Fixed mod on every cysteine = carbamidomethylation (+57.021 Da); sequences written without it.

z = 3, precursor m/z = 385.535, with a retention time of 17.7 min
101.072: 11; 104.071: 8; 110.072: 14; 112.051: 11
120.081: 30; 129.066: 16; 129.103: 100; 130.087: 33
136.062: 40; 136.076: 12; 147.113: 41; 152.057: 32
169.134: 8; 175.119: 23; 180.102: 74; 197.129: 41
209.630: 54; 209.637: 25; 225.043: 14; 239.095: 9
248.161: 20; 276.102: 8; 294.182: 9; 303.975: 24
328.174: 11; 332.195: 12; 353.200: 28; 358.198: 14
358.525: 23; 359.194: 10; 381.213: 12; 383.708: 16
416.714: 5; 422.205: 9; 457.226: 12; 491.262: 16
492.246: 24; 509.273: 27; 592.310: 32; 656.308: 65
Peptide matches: {"QIM[Oxidation]GGFKETK": "90%"}
Calculated mass: 1153.5801 Da | Share of listed intensity explained: 36% | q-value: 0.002 | Protein match: Protein kinase C and casein kinase substrate in neurons protein 1 (Pacsin1, Q61644) | Position in protein: 121-130 | Protein's organism: Mus musculus | Stretches of unproven order: Q1-I2, G4-E8
Annotation:
mz,ion
147.11,y1 +K
248.16,y2 +T
383.71,y7^2
457.23,y8^2 +M[Oxidation]
129.10,y1-H2O
130.09,y1-NH3
359.19,y3-H2O
180.10,y3-H2O^2
101.07,a1
120.08,imm F

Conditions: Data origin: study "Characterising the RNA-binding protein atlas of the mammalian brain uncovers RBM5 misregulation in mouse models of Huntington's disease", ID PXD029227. Taxon: Mus musculus. Recorded for this sample: material: brain hemisphere dissociated cells; genotype: wild type (R6/2 littermate); treatment: UV cross-linked (254 nm); extract: oligo(dT) pull-down of RNA-bound peptides; method: Q Exactive HF, C18 nanoLC, DDA. The enzyme used for digestion was trypsin. Fragmented using HCD.